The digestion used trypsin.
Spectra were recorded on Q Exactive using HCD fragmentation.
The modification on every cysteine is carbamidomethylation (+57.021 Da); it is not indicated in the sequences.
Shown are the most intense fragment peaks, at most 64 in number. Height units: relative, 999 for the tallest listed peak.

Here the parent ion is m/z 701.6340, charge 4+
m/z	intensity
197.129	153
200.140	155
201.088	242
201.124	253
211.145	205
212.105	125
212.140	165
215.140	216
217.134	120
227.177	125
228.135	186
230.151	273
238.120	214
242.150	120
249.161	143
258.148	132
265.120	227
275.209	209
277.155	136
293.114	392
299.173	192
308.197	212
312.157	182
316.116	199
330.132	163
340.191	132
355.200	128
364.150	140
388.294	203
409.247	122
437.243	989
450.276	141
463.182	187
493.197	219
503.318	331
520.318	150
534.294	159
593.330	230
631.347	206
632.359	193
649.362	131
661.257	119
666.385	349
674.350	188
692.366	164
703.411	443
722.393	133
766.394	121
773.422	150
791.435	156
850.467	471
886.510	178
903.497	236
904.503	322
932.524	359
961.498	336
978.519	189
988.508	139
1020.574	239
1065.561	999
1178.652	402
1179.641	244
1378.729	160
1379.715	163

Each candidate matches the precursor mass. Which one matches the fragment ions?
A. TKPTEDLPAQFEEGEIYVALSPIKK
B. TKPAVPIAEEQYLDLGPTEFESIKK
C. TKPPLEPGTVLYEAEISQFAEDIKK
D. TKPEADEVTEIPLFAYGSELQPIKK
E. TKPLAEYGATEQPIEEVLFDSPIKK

C, TKPPLEPGTVLYEAEISQFAEDIKK.

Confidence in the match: 99%
Fragment ions: b2-18 = 212.14 | b2 = 230.15 | GTV internal = 258.15 | y2 = 275.21 | PPL internal = 308.20 | AED internal = 316.12 | EAE internal = 330.13 | PGTV internal = 355.20 | YEA internal = 364.15 | y3 = 388.29 | PPLE internal = 437.24 | FAED internal = 463.18 | YEAE internal = 493.20 | y4 = 503.32 | b5-17 = 520.32 | PPLEP internal = 534.29 | PGTVLY internal = 631.35 | y5 = 632.36 | b6-17 = 649.36 | b6 = 666.39 | y7 = 850.47 | b9-18 = 903.50 | y8-17 = 961.50 | y8 = 978.52 | b10 = 1020.57 | y9 = 1065.56 | y10 = 1178.65 | y12 = 1378.73